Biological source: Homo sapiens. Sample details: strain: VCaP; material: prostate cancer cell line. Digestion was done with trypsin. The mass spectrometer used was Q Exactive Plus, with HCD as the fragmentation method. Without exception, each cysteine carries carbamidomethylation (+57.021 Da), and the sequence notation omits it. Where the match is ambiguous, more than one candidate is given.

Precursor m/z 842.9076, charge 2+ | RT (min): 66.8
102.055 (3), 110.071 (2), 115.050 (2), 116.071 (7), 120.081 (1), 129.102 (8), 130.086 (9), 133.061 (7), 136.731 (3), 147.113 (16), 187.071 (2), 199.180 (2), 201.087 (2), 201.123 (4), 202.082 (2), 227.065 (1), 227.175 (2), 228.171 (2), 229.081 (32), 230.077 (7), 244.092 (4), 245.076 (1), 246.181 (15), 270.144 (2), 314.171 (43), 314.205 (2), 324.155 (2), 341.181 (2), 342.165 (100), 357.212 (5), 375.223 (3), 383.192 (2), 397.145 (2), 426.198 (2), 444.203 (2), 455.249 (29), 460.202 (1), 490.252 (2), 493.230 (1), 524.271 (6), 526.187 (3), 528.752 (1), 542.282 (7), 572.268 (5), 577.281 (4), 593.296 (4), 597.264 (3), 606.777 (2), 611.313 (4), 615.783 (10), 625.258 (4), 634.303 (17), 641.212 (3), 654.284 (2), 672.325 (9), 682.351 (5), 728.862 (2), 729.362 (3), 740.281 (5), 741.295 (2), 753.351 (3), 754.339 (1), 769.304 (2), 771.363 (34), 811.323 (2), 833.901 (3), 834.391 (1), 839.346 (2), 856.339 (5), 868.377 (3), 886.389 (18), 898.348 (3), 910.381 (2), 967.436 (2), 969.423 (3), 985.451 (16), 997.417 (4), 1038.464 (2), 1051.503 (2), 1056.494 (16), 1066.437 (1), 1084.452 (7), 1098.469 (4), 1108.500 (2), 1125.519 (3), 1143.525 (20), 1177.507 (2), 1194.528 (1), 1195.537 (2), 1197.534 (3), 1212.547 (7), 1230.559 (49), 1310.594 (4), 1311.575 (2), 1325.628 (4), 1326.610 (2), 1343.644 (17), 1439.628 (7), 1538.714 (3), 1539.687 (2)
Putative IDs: {"[+27.9949]-EALLSSAVDHGSDEVK": "highly likely, 90%"}
Molecular formula: C70H113N19O29; Intensity explained: 81%; Protein's organism: Homo sapiens; Neutral mass: 1683.801 Da; Residues the ladder does not order: E1-A2
Peak labels:
147.113	y1
246.181	y2
375.223	y3
490.252	y4
577.281	y5
634.303	y6
771.363	y7
886.389	y8
985.451	y9
493.230	y9^2+
1056.494	y10
528.752	y10^2+
1143.525	y11
572.268	y11^2+
1230.559	y12
615.783	y12^2+
1343.644	y13
672.325	y13^2+
728.862	y14^2+
229.081	b2
342.165	b3
455.249	b4
542.282	b5
1051.503	b10
1310.594	b13
1439.628	b14
129.102	y1-H2O
130.086	y1-NH3
228.171	y2-H2O
357.212	y3-H2O
753.351	y7-H2O
754.339	y7-NH3
868.377	y8-H2O
1125.519	y11-H2O
1212.547	y12-H2O
606.777	y12-H2O^2+
1325.628	y13-H2O
1326.610	y13-NH3
324.155	b3-H2O
524.271	b5-H2O
201.087	a2
314.171	a3
833.901	p-H2O^2+
834.391	p-NH3^2+
199.180	internal-LL-CO
201.123	internal-LS
227.065	internal-DE-H2O
227.175	internal-LL
245.076	internal-DE
314.205	internal-LLS
397.145	internal-DHGS
102.055	Imm-E
110.071	Imm-H
729.362	y14^2+ 13C